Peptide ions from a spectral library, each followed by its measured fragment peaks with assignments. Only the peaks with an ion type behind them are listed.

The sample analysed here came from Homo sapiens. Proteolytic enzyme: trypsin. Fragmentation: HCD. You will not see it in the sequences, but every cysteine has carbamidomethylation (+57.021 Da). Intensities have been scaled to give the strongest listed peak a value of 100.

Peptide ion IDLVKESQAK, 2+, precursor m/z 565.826
129.102	77	y1-18
130.086	18	y1-17
147.113	28	y1
185.165	19	internal LV-28
200.139	5	y2-18
201.123	42	a2
213.160	6	internal LV
218.150	20	y2
228.171	6	internal VK
229.118	65	b2
240.134	8	internal KE-18
258.144	5	internal KE
329.181	8	y3-17
337.177	5	y6-17(2+)
342.202	47	b3
345.692	13	y6(2+)
395.226	12	y7(2+)
416.175	6	internal ESQA
433.240	35	y4
451.768	25	y8(2+)
509.282	35	y9(2+)
544.272	20	y5-18
562.282	45	y5
672.365	8	y6-18
673.352	7	y6-17
690.377	100	y6
789.445	45	y7
902.529	24	y8
1017.556	22	y9
Match probability: 99%

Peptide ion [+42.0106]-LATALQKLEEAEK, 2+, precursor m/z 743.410
102.054	7	imm(E)
128.107	52	a1
129.102	20	y1-18
130.086	17	y1-17
147.113	36	y1
157.133	10	internal AL-28
173.092	9	internal AT
185.128	14	internal AL
199.144	61	a2
209.128	29	b2-18
227.139	64	b2
258.145	13	y2-18
276.156	22	y2
286.177	13	internal TAL
310.175	37	b3-18
328.186	36	b3
347.192	21	y3
381.213	42	b4-18
399.223	29	b4
476.233	19	y4
512.309	15	b5
544.307	14	y9(2+)
579.818	26	y10(2+)
605.278	21	y5
630.342	43	y11(2+)
640.366	6	b6
665.868	23	y12(2+)
700.347	7	y6-18
718.354	30	y6
734.405	100	precursor-18(2+)
846.453	46	y7
957.491	14	y8-17
974.511	63	y8
1010.594	7	b9
1087.598	62	y9
1139.638	8	b10
1158.638	37	y10
1259.683	76	y11
1330.722	24	y12
Match probability: 99%